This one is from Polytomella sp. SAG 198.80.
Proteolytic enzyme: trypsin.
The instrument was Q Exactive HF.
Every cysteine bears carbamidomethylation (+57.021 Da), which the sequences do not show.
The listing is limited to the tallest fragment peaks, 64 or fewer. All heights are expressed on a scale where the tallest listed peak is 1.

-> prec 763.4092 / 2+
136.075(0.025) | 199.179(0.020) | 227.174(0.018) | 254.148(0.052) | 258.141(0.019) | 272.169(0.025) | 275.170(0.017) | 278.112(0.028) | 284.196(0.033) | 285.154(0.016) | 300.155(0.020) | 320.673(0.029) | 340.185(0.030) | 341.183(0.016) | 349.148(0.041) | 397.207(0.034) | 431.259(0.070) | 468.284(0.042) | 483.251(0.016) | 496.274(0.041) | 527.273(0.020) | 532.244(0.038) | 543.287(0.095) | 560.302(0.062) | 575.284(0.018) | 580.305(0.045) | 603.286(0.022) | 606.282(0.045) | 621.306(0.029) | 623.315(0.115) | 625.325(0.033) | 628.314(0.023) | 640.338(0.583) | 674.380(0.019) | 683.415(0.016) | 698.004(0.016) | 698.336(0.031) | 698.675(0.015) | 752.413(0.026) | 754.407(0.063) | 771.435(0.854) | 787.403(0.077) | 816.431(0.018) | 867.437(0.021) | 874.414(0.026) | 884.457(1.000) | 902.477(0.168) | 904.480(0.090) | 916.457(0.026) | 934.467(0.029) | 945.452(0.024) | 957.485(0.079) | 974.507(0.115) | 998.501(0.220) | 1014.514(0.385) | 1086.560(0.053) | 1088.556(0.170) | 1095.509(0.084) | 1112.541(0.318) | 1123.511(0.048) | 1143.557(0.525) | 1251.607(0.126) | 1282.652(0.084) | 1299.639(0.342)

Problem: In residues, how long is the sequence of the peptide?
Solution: Residues: 15.

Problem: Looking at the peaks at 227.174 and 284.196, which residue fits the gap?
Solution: Here the gap is 57.022, a match for glycine (G) with its residue mass of 57.021.

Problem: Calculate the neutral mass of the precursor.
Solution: By the relation M = (m/z − 1.00728) × 2, M is 1524.804 Da.

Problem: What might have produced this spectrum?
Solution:
  LLGVEGGEPGVTLER [99%]

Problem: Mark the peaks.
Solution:
199.179  a2
227.174  b2
254.148  internal-PGV
258.141  internal-GVT
284.196  b3
674.380  y6
754.407  precursor-H2O²⁺
771.435  y7
957.485  y9
1014.514  y10
1143.557  y11
1299.639  y13

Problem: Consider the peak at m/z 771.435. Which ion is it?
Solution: Identity of m/z 771.435: y7 - the last 7 residues (PGVTLER), charge 1+.

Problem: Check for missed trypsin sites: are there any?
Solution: None.